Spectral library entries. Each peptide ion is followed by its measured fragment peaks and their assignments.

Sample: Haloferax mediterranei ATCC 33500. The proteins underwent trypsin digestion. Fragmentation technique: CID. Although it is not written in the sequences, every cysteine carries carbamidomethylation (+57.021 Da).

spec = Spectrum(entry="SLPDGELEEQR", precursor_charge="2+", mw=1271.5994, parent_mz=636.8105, moz=[70.064, 86.094, 140.066, 173.129, 175.114, 185.090, 201.125, 202.125, 213.092, 235.114, 243.131, 253.132, 270.102, 303.180, 341.215, 377.693, 395.593, 399.149, 432.218, 444.022, 512.220, 527.741, 536.749, 559.844, 561.254, 583.157, 592.274, 593.286, 599.392, 613.798, 614.283, 614.881, 615.331, 628.318, 674.335, 675.351, 803.389, 860.416, 975.433, 1072.485], RelativeIntensity=[0.122, 0.024, 0.033, 0.264, 0.024, 0.034, 0.099, 0.018, 0.018, 0.025, 0.020, 0.032, 0.017, 0.031, 0.022, 0.019, 0.018, 0.020, 0.020, 0.055, 0.018, 0.060, 1.000, 0.018, 0.018, 0.019, 0.026, 0.018, 0.043, 0.018, 0.023, 0.019, 0.057, 0.020, 0.022, 0.019, 0.028, 0.018, 0.043, 0.108], label=["imm. P", "imm. L/I", "", "a2", "", "", "b2", "", "", "", "internal EL", "", "", "y2", "", "", "", "internal PDGE", "y3", "", "", "y9-H2O^2", "y9^2", "", "y4", "", "", "y10^2", "", "", "", "", "", "", "y5", "", "y6", "y7", "y8", "y9"])
Assignment confidence: confident

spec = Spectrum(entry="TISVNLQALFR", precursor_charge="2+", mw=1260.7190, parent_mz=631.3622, moz=[62.507, 70.064, 86.095, 87.054, 101.069, 104.053, 120.079, 171.113, 187.143, 200.138, 215.137, 228.133, 299.172, 301.146, 302.172, 328.195, 430.277, 524.291, 557.793, 558.757, 603.842, 612.285, 627.309, 634.368, 634.783, 649.622, 674.563, 677.830, 726.526, 727.919, 747.455, 751.809, 791.965, 802.408, 832.311, 861.491, 872.905, 890.477, 960.555, 1047.596], RelativeIntensity=[0.075, 0.120, 0.778, 0.083, 0.140, 0.096, 0.102, 0.073, 1.000, 0.157, 0.277, 0.150, 0.166, 0.122, 0.091, 0.080, 0.091, 0.083, 0.087, 0.076, 0.082, 0.077, 0.088, 0.209, 0.122, 0.078, 0.073, 0.071, 0.080, 0.091, 0.087, 0.080, 0.091, 0.088, 0.084, 0.240, 0.089, 0.082, 0.138, 0.397], label=["", "", "imm. L/I", "", "imm. Q", "", "imm. F", "", "a2", "internal NL-CO", "b2", "internal NL", "", "", "b3", "", "", "y9^2", "", "", "", "", "", "y5", "", "", "", "", "", "", "y6", "", "", "", "", "y7", "", "", "y8", "y9"])
Assignment confidence: probable